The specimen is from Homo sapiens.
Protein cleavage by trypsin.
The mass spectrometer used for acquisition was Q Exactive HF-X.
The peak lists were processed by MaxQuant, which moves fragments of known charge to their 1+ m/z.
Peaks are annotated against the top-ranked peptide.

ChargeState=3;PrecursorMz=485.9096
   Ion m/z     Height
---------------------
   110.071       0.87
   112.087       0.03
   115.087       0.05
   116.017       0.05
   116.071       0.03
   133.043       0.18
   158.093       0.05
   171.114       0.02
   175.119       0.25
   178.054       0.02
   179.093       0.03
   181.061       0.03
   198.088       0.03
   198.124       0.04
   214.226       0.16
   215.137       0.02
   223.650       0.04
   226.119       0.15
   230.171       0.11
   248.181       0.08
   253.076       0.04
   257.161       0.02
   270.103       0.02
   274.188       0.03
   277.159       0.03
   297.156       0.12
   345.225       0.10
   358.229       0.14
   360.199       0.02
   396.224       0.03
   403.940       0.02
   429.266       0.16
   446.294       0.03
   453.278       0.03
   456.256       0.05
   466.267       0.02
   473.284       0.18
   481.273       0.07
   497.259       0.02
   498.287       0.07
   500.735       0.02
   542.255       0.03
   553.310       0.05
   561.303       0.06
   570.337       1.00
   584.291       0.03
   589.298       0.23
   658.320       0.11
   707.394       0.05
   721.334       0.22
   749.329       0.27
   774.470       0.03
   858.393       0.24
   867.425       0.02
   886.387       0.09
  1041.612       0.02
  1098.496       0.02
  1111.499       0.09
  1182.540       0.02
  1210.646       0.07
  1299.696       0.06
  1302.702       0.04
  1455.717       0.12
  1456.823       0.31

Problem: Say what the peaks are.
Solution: 175.119 y1 | 274.188 y2 | 345.225 y3 | 473.284 y4 | 570.337 y5 | 707.394 y6 | 867.425 y7 | 1098.496 y9 | 358.229 b1 | 429.266 b2 | 589.298 b3 | 749.329 b4 | 886.387 b5 | 1111.499 b7 | 1182.540 b8 | 158.093 y1-NH3 | 257.161 y2-NH3 | 456.256 y4-NH3 | 553.310 y5-NH3 | 277.159 y5-NH3²⁺ | 561.303 a3 | 721.334 a4 | 858.393 a5 | 1455.717 precursor | 171.114 internal-AV | 198.124 internal-PQ-CO | 226.119 internal-PQ | 297.156 internal-PQA | 396.224 internal-PQAV | 110.071 imm(H) | 112.087 imm(R-NH3) | 133.043 imm(C(cam)) | 230.171 whole tag

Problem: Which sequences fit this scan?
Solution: [TMT6plex]-QAC[Carbamidomethyl]C[Carbamidomethyl]HPQAVR - 99%